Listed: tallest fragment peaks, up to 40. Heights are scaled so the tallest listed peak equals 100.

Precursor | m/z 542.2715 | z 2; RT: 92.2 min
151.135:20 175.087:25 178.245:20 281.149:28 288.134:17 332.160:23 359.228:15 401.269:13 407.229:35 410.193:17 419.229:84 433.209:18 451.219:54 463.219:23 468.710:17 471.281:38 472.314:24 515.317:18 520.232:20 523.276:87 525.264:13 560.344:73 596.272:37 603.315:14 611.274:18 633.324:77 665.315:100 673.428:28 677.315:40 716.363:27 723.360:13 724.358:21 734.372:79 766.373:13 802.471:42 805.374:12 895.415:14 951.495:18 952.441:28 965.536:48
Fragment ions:
- y4, 407.229
- b4, 463.219
- b6 +DV, 677.315
- y6-H2O, 603.315
Rank 1: VSFEDVAVAF
P(correct): 0.60
Other contenders: FGLTQEEFL, 0.15
Another sequence also explains some of the peaks.

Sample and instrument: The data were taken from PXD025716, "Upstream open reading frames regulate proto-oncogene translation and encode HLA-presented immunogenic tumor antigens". The sample material stems from Homo sapiens. Conditions of this sample: material: CD34-enriched hematopoietic progenitor cells from mobilized blood; clinical group: benign (no hematological malignancy); extract: HLA class I peptides (W6/32 immunoaffinity); method: nano-LC-MS/MS, Orbitrap Fusion Lumos, CID, positive. The peptides went into the measurement without being digested by a protease. Fragmentation by CID.